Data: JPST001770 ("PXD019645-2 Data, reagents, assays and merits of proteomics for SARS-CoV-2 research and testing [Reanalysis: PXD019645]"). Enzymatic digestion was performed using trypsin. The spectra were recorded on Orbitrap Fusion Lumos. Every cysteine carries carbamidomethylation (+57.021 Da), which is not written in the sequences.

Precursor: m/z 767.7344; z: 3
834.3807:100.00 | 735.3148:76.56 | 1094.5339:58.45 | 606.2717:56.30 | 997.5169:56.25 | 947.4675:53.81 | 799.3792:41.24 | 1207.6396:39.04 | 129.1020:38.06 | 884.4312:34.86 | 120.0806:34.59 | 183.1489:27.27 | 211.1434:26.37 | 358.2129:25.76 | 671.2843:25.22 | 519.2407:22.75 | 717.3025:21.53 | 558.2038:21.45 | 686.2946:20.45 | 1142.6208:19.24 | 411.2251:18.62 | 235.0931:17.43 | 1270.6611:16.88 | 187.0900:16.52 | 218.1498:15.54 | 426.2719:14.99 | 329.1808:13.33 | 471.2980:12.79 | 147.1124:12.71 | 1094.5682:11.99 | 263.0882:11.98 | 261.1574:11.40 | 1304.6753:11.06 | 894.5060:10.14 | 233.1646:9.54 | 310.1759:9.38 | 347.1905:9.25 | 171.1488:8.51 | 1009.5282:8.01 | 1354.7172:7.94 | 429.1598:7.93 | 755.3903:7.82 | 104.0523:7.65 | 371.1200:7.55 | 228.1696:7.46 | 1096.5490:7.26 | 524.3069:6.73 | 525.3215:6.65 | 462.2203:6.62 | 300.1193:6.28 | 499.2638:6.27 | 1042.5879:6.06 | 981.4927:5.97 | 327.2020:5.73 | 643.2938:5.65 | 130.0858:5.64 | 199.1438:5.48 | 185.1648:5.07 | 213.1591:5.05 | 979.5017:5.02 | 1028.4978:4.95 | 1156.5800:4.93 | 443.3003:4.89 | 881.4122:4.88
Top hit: VVKPSDEELPLFLVESGDEAK
ID confidence: very high, 99%
Not ruled out: none close
Mods: none | Formula: C103H165N23O36 | Error: +1.1 ppm | Cleavages seen: 15 of 20 | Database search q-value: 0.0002 | Measured neutral mass: 2300.181 Da | Residues the ladder does not order: K3-E7
Fragment matches:
* 120.0806 = imm. F
* 129.1020 = y1-H2O
* 130.0858 = y1-NH3
* 147.1124 = y1
* 171.1488 = a2
* 183.1489 = internal LP-CO
* 185.1648 = internal LV-CO
* 199.1438 = b2
* 211.1434 = internal LP
* 213.1591 = internal LV
* 218.1498 = y2
* 228.1696 = internal VK
* 233.1646 = internal LF-CO
* 261.1574 = internal LF
* 300.1193 = internal PSD
* 329.1808 = y3-H2O
* 347.1905 = y3
* 358.2129 = internal PLF
* 429.1598 = internal PSDE
* 462.2203 = y4
* 471.2980 = internal LPLF
* 499.2638 = b9²⁺
* 519.2407 = y5
* 558.2038 = internal PSDEE
* 606.2717 = y6
* 671.2843 = internal PSDEEL
* 717.3025 = y7-H2O
* 735.3148 = y7
* 755.3903 = b7
* 834.3807 = y8
* 884.4312 = b8
* 947.4675 = y9
* 979.5017 = b9-H2O
* 997.5169 = b9
* 1094.5339 = y10
* 1094.5682 = b10
* 1304.6753 = y12
* 1354.7172 = b12